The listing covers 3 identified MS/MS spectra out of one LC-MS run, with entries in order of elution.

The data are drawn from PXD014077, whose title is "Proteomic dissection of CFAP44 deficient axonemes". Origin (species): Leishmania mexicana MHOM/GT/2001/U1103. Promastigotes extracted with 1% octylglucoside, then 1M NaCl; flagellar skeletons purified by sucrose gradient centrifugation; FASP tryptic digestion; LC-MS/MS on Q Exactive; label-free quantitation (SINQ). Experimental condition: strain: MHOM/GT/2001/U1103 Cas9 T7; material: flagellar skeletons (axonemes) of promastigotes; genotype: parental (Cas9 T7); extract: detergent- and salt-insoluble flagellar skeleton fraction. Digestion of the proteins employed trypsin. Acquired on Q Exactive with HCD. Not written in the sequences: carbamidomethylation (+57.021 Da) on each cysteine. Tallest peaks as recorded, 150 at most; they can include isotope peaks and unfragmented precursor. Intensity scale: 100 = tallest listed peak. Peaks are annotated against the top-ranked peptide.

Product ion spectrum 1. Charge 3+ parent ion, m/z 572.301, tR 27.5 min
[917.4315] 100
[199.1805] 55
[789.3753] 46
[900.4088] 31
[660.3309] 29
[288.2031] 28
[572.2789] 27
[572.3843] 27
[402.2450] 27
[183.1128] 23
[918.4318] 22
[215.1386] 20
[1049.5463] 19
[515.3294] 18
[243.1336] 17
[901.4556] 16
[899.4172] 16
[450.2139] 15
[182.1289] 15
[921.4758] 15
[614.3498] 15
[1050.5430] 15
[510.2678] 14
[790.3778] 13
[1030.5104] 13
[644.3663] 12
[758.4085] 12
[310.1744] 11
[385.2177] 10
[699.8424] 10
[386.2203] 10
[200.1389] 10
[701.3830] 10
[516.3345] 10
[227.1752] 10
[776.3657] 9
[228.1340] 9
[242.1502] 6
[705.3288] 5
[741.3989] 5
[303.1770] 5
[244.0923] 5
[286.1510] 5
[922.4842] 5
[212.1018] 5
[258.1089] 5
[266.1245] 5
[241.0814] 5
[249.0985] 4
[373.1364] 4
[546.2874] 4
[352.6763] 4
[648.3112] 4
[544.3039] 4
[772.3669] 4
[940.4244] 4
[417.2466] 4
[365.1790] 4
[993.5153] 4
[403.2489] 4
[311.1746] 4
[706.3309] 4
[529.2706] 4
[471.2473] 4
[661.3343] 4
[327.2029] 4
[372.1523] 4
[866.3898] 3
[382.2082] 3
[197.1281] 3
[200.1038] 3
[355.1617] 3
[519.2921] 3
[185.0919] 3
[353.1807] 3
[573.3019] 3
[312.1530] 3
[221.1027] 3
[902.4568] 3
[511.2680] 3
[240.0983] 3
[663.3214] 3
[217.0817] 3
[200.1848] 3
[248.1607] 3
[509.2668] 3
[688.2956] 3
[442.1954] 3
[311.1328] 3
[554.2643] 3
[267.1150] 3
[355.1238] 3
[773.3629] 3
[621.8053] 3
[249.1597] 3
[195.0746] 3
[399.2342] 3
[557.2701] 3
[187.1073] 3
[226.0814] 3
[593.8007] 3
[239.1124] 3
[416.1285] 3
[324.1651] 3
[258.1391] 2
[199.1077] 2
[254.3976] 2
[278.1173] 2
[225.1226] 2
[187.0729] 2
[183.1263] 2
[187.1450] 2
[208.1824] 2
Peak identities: {"303.1770": "y2+", "402.2450": "y3+", "515.3294": "y4+", "644.3663": "y5+", "758.4085": "y6+", "921.4758": "y7+", "593.8007": "y10++", "529.2706": "y14+++", "228.1340": "b2+", "286.1510": "y2-NH3+", "385.2177": "y3-NH3+", "312.1530": "b3-NH3+", "382.2082": "b4-H2O+", "510.2678": "b5-H2O+", "648.3112": "b6-NH3+", "324.1651": "b6-H2O++", "705.3288": "b7-NH3+", "352.6763": "b7-H2O++", "776.3657": "b8-NH3+", "200.1389": "a2+", "266.1245": "int. HGA", "353.1807": "b7-H2O++ isotope", "403.2489": "y3+ isotope", "511.2680": "b5-H2O+ isotope", "516.3345": "y4+ isotope", "706.3309": "b7-NH3+ isotope", "922.4842": "y7+ isotope"}
Putative IDs:
#1 QVTAQHGAYNEIVQR selected as M+1 (0.90)
Molecular formula: C73H116N24O24; Share of listed intensity explained: 20%; Protein: Uncharacterized protein (LMXM_36_6130, E9AU48); Protein's organism: Leishmania mexicana; Residues whose order the peaks leave open: T3-Q5, H6-A8, Q14-R15

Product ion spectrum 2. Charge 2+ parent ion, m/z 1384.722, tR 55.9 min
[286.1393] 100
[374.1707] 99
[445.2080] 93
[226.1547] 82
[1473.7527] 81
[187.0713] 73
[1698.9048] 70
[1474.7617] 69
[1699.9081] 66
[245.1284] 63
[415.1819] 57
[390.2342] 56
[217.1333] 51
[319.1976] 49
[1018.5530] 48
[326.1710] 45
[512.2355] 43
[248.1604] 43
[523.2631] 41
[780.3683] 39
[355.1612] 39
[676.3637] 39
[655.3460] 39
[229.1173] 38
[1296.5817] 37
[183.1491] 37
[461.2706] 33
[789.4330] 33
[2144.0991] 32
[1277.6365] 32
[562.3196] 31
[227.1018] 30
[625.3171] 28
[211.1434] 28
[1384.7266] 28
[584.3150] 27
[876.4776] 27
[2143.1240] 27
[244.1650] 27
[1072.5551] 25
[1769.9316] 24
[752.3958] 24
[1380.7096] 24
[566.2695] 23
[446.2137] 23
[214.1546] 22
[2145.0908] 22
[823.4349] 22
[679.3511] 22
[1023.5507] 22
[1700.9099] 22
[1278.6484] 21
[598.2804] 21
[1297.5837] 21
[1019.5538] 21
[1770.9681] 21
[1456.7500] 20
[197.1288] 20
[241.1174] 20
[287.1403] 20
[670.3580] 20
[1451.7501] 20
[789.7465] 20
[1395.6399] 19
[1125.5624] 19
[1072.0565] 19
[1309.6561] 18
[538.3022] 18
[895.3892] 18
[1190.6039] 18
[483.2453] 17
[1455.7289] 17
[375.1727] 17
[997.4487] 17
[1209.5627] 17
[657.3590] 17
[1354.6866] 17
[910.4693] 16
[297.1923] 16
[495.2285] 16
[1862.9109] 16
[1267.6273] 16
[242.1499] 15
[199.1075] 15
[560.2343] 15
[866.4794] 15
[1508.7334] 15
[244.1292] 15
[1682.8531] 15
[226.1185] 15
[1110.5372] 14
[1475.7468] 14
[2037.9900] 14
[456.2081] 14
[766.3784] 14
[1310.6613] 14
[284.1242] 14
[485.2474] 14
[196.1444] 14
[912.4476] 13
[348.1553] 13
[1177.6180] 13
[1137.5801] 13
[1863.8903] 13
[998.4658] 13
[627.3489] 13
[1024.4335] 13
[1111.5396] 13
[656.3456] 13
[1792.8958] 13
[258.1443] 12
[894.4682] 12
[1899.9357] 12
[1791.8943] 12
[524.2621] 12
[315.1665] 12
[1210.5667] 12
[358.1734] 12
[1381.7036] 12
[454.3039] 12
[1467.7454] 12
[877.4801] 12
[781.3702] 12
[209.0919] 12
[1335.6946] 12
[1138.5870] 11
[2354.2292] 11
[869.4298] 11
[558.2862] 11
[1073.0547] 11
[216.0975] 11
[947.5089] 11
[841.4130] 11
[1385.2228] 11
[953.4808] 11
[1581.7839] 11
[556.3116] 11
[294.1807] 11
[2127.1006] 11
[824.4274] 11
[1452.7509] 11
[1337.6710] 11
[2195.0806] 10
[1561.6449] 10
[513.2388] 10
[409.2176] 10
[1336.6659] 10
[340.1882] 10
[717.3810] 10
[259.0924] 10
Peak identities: {"248.1604": "y2+", "319.1976": "y3+", "390.2342": "y4+", "461.2706": "y5+", "562.3196": "y6+", "676.3637": "y7+", "876.4776": "y9+", "947.5089": "y10+", "1018.5530": "y11+", "1190.6039": "y13+", "1277.6365": "y14+", "1473.7527": "y16+", "1698.9048": "y18+", "1769.9316": "y19+", "1072.0565": "y22++", "187.0713": "b2+", "286.1393": "b3+", "415.1819": "b4+", "512.2355": "b5+", "625.3171": "b6+", "1455.7289": "y16-H2O+", "258.1443": "a3+", "226.1185": "int. VSG-H2O", "244.1292": "int. VSG", "297.1923": "int. APK", "315.1665": "int. SLN", "326.1710": "int. VEP", "340.1882": "int. EPL", "348.1553": "int. FEA", "358.1734": "int. NTAA", "374.1707": "int. PFE", "445.2080": "int. PFEA", "456.2081": "int. PVSGD", "655.3460": "int. PLPFEA", "670.3580": "int. PFEAPK", "287.1403": "b3+ isotope", "375.1727": "int. PFE isotope", "446.2137": "int. PFEA isotope", "513.2388": "b5+ isotope", "656.3456": "int. PLPFEA isotope", "877.4801": "y9+ isotope", "1019.5538": "y11+ isotope", "1072.5551": "y22++ isotope", "1073.0547": "y22++ 2nd isotope", "1278.6484": "y14+ isotope", "1474.7617": "y16+ isotope", "1699.9081": "y18+ isotope", "1700.9099": "y18+ 2nd isotope"}
Putative IDs:
#1 DAVEPLPFEAPKPVSGDAASLNTAAATK selected as M+1 (0.99)
Molecular formula: C122H195N31O42; Share of listed intensity explained: 46%; Protein: Coatomer subunit beta (LMXM_20_1350, E9AUS4); Protein's organism: Leishmania mexicana; Residues whose order the peaks leave open: D1-A2, P7-E9, P11-K12, P13-V14, G16-D17, S20-L21, T27-K28

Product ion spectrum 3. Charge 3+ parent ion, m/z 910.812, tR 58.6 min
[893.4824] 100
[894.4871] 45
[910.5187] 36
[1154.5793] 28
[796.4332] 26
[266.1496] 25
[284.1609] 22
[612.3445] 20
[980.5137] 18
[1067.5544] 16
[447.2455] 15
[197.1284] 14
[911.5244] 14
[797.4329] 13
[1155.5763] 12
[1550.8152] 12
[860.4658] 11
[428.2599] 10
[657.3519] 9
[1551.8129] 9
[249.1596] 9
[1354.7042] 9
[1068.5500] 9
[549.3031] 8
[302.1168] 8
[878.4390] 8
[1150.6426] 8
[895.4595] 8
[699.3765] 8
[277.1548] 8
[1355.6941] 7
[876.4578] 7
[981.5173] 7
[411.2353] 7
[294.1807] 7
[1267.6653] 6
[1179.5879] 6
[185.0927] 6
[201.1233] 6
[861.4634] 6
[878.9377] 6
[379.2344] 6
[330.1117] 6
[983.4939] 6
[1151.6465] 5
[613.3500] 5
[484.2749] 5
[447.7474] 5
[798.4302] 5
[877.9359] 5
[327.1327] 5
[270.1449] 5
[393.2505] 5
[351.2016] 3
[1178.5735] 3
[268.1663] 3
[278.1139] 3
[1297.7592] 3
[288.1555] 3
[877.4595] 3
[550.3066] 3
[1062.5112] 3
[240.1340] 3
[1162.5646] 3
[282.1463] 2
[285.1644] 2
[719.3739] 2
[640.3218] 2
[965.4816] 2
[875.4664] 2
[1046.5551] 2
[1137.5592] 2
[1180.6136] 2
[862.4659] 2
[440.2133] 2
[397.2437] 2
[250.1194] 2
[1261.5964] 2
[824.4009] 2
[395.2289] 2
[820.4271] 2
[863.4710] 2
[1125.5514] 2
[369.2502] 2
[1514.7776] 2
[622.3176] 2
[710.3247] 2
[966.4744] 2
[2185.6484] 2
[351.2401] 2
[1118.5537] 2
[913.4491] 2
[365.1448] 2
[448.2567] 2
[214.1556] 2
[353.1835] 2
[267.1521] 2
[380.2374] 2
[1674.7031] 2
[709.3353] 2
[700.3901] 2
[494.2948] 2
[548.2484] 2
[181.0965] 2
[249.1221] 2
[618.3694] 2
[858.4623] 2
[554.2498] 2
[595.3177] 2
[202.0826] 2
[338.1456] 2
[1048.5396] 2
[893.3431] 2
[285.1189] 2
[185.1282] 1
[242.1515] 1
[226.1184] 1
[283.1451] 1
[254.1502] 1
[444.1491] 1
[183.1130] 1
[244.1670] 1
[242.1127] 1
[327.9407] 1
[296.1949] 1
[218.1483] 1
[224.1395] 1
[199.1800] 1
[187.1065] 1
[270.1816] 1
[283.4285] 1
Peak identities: {"428.2599": "y4+", "612.3445": "y6+", "699.3765": "y7+", "796.4332": "y8+", "893.4824": "y9+", "447.2455": "y9++", "980.5137": "y10+", "1067.5544": "y11+", "1154.5793": "y12+", "1267.6653": "y13+", "1354.7042": "y14+", "1550.8152": "y16+", "277.1548": "b2+", "440.2133": "b3+", "983.4939": "b9+", "1179.5879": "b11+", "411.2353": "y4-NH3+", "595.3177": "y6-NH3+", "875.4664": "y9-H2O+", "876.4578": "y9-NH3+", "1137.5592": "y12-NH3+", "965.4816": "b9-H2O+", "1062.5112": "b10-H2O+", "1162.5646": "b11-NH3+", "249.1596": "a2+", "183.1130": "int. TV-H2O", "185.0927": "int. SP", "187.1065": "int. VS", "197.1284": "int. PV", "201.1233": "int. TV", "202.0826": "int. NS", "240.1340": "int. AAP", "242.1127": "int. SPG", "242.1515": "int. VAA", "250.1194": "int. YN-CO", "254.1502": "int. PGV", "266.1496": "int. PVS-H2O", "268.1663": "int. APV", "270.1449": "int. STV-H2O", "278.1139": "int. YN", "282.1463": "int. SPP", "284.1609": "int. PVS", "288.1555": "int. STV", "294.1807": "int. PVP", "296.1949": "int. VPV", "327.1327": "int. YY", "365.1448": "int. YNS", "393.2505": "int. PVPV", "397.2437": "int. PVSI", "484.2749": "int. PVSIS", "267.1521": "int. PVS-H2O isotope", "285.1644": "int. PVS isotope", "447.7474": "y9++ isotope", "613.3500": "y6+ isotope", "797.4329": "y8+ isotope", "798.4302": "y8+ 2nd isotope", "877.4595": "y9-NH3+ isotope", "894.4871": "y9+ isotope", "981.5173": "y10+ isotope", "1068.5500": "y11+ isotope", "1155.5763": "y12+ isotope", "1551.8129": "y16+ isotope"}
Putative IDs:
#1 LYYNSTVAAPVPVSISSSPPSPSPGVR selected as M+1 (0.99)
Molecular formula: C123H193N31O39; Share of listed intensity explained: 70%; Protein: Tubulin-tyrsoine ligase-like protein (LMXM_11_0400, E9ANI6); Protein's organism: Leishmania mexicana; Residues whose order the peaks leave open: L1-Y2, N4-A9, P10-V11, P12-V13, P22-S23, P24-R27